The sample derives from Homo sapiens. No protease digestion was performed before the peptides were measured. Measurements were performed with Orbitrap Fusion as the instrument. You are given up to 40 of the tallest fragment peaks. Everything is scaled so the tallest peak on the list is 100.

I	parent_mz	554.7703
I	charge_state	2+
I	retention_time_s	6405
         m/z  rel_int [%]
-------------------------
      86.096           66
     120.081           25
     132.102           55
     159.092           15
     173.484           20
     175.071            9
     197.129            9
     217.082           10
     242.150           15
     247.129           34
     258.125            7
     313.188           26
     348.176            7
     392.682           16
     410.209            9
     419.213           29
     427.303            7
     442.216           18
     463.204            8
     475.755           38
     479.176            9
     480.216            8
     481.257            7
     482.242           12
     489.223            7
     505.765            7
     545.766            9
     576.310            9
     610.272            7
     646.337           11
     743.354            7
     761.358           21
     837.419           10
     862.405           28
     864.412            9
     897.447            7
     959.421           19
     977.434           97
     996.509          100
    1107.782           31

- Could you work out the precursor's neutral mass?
  1107.526 Da; that is (m/z − 1.00728) times 2.

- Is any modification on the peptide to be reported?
  No, none to report.

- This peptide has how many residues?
  9 residues long.

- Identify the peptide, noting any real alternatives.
  QLAWFDTDL (prob. 99%)

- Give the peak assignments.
  imm L/I = 86.096, imm F = 120.081, y(1) = 132.102, imm W = 159.092, int. DT = 217.082, b(2) = 242.150, y(2) = 247.129, int. AW = 258.125, b(3) = 313.188, y(3) = 348.176, y(4) = 463.204, int. FDTD = 479.176, b(4)-H2O = 481.257, b(4)-NH3 = 482.242, p-H2O++ = 545.766, y(5) = 610.272, b(5) = 646.337, b(6)-H2O = 743.354, b(6) = 761.358, b(7) = 862.405, b(8)-H2O = 959.421, b(8) = 977.434

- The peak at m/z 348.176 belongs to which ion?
  mz=348.176; ion=y(3); description=the last 3 residues (TDL), charge 1+

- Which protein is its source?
  Catenin beta-1 (CTNNB1, P35222), residues 773 to 781.

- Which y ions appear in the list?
  y1, y2, y3, y4 and y5.